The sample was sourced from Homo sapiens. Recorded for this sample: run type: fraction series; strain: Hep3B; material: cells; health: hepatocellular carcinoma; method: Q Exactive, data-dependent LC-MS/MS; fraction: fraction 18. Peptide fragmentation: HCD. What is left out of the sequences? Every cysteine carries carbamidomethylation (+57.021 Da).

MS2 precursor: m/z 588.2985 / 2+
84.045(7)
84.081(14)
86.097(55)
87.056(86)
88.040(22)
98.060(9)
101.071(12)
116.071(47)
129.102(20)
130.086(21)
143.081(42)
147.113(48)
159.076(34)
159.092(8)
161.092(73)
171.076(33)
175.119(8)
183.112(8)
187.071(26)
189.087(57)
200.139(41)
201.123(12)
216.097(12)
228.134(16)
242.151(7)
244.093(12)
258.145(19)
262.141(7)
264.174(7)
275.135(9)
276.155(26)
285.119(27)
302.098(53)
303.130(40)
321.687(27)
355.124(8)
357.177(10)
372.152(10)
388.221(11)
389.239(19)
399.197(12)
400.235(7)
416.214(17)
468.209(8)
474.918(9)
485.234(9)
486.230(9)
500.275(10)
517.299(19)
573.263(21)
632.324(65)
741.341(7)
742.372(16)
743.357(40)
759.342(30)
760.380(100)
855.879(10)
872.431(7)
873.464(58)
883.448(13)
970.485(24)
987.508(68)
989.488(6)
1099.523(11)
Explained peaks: y1 +K (147.113) | y2 +E (276.155) | y3 +L (389.239) | y4 +Q (517.299) | y5 +D (632.324) | y6 +Q (760.380) | y7 +L (873.464) | y8 +N (987.508) | b2 +ST (189.087) | b3 +N (303.130) | b4 +L (416.214) | y1-H2O (129.102) | y1-NH3 (130.086) | y2-H2O (258.145) | y4-NH3 (500.275) | y6-H2O (742.372) | y6-NH3 (743.357) | y8-NH3 (970.485) | b2-H2O (171.076) | b3-H2O (285.119) | a2 (161.092) | a3 (275.135) | a4 (388.221) | int(NL-CO) (200.139) | int(TN) (216.097) | int(NL) (228.134) | int(LQ) (242.151) | int(QD) (244.093) | int(LQD) (357.177) | int(QDQ) (372.152) | int(LQDQ) (485.234) | imm. E-H2O (84.045) | imm. K-NH3 (84.081) | imm. L/I (86.097) | imm. N (87.056) | imm. D (88.040) | imm. Q (101.071)
Hits:
1) STNLQDQLEK (99%)
Modified residues: none
Error: -0.5 ppm
Matched intensity: 72%
Bonds covered: 8 of 9
From protein: Double-stranded RNA-binding protein Staufen homolog 2 (STAU2, Q9NUL3)
Measured neutral mass: 1174.582 Da